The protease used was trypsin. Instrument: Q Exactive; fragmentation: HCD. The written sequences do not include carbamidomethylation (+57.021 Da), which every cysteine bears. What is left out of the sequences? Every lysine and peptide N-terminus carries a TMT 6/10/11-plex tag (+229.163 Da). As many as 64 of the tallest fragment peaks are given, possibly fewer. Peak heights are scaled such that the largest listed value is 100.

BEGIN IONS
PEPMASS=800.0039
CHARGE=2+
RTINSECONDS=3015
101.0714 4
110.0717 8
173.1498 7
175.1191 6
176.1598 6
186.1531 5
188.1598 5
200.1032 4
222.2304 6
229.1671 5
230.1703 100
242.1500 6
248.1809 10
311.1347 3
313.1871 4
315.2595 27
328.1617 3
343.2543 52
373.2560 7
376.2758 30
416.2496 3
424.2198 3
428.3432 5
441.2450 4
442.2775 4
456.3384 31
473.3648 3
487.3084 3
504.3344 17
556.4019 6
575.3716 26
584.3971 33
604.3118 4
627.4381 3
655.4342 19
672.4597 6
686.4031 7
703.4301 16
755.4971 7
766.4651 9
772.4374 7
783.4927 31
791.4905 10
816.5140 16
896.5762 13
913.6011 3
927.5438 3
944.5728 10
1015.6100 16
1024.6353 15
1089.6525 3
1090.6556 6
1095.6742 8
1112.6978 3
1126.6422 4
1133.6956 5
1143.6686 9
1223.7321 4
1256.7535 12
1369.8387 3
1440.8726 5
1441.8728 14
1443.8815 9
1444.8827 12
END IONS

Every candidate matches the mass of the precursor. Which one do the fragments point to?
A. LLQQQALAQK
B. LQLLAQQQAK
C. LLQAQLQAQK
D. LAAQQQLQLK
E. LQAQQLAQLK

The answer is LLQAQLQAQK, option C. Match counts for b and y ions: 12 for A, 11 for B, 18 for C, 4 for D and 4 for E.

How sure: near certain
Labelled peaks: 376.2758 y(1) +K | 504.3344 y(2) +Q | 575.3716 y(3) +A | 703.4301 y(4) +Q | 816.5140 y(5) +L | 944.5728 y(6) +Q | 1015.6100 y(7) +A | 1143.6686 y(8) +Q | 1256.7535 y(9) +L | 343.2543 b(1) +L | 456.3384 b(2) +L | 584.3971 b(3) +Q | 655.4342 b(4) +A | 783.4927 b(5) +Q | 896.5762 b(6) +L | 1024.6353 b(7) +Q | 1095.6742 b(8) +A | 1223.7321 b(9) +Q | 487.3084 y(2)-NH3 | 686.4031 y(4)-NH3 | 927.5438 y(6)-NH3 | 1126.6422 y(8)-NH3 | 766.4651 b(5)-NH3 | 315.2595 a(1) | 428.3432 a(2) | 556.4019 a(3) | 627.4381 a(4) | 755.4971 a(5) | 791.4905 parent-NH3²⁺ | 200.1032 internal QA | 242.1500 internal LQ | 313.1871 internal LQA | 328.1617 internal QAQ | 441.2450 internal LQAQ | 101.0714 Imm-Q | 230.1703 whole tag